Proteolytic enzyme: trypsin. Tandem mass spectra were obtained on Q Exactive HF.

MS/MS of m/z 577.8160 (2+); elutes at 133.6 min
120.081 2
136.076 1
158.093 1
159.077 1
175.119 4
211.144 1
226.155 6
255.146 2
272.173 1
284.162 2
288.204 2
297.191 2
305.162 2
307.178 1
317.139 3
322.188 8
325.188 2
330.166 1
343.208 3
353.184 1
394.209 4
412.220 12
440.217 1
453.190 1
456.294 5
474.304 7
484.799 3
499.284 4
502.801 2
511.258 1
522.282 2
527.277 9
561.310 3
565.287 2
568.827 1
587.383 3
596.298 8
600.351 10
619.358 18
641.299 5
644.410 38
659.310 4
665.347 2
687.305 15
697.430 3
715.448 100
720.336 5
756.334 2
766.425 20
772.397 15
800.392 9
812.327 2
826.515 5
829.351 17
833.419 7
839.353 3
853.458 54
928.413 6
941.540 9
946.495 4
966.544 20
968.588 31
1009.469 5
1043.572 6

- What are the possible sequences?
  STLSFYLAPR
Confidence: 99%

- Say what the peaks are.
  * 120.081 = imm. F
* 136.076 = imm. Y
* 158.093 = y1-NH3
* 175.119 = y1
* 255.146 = y2-NH3
* 272.173 = y2
* 284.162 = b3-H2O
* 343.208 = y3
* 456.294 = y4
* 511.258 = int(LSFY)
* 619.358 = y5
* 766.425 = y6
* 853.458 = y7
* 966.544 = y8
Apparently also in the isolation window: RC(cam)PLC(cam)LVDNYDFR, 3+, precursor 576.61. Ions: b2 317.139, y2 322.188, b4 527.277, b5 687.305, b6 800.392, y6 829.351, y7 928.413